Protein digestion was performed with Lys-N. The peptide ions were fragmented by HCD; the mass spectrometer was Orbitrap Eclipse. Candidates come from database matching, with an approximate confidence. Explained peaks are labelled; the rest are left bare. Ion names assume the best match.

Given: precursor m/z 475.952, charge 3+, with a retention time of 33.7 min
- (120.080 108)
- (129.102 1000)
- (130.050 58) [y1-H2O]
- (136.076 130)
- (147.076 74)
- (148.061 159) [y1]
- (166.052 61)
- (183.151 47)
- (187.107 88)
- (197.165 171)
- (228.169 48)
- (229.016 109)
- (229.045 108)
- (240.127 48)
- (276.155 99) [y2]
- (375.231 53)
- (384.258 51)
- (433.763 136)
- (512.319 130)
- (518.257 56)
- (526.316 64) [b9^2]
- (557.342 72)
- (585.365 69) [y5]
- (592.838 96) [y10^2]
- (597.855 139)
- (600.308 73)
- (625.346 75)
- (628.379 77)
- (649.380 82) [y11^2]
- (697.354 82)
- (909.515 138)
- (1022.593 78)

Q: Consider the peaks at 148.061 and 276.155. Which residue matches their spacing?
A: For a gap of 128.094, the match is lysine (K), with residue mass 128.095.

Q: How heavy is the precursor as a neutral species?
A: It is 1424.834 Da, since (m/z − 1.00728) × 3 gives that value.

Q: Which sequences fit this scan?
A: KILNTRDPIVKE - secure, 99%

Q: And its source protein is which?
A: Armadillo repeat-containing X-linked protein 3 (ARMCX3, Q9UH62), residues 170 to 181.

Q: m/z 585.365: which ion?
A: The peak at m/z 585.365 is y5: the last 5 residues (PIVKE), charge 1+.

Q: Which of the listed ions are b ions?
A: b9.

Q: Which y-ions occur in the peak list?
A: y1, y2, y5, y10 and y11.